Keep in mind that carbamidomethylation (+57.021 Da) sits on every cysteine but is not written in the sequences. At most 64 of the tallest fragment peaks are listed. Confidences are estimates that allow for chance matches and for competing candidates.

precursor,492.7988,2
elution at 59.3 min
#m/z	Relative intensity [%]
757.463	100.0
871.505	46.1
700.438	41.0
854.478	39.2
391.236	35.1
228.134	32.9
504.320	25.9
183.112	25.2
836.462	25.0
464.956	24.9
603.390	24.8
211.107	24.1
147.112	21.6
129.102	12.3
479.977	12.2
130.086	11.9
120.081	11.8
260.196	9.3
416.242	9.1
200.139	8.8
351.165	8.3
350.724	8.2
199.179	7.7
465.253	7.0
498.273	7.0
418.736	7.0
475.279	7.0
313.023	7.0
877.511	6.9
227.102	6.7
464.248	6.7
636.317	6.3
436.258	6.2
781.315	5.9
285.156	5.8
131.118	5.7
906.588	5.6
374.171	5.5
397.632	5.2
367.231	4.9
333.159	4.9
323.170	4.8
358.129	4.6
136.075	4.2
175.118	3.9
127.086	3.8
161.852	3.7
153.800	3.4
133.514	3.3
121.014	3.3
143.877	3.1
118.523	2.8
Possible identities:
#1 LNGPVIMLK, probability 99%
Formula: C45H81N11O11S; Backbone bonds with an ion: 8 of 8; From protein: Polypeptide N-acetylgalactosaminyltransferase 13 (GALNT13, Q8IUC8); Taxon: Homo sapiens; Precursor neutral mass: 983.583 Da
Ions assigned: 129.10 [y1-H2O] | 130.09 [y1-NH3] | 147.11 [y1] | 200.14 [a2] | 211.11 [b2-NH3] | 228.13 [b2] | 260.20 [y2] | 285.16 [b3] | 350.72 [y6^2] | 367.23 [int GPVI] | 391.24 [y3] | 436.26 [y8^2] | 464.25 [b5-NH3] | 504.32 [y4] | 603.39 [y5] | 700.44 [y6] | 757.46 [y7] | 854.48 [y8-NH3] | 871.51 [y8]

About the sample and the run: The sample was sourced from Homo sapiens. Digestion: trypsin. The technique used to fragment the peptides was HCD.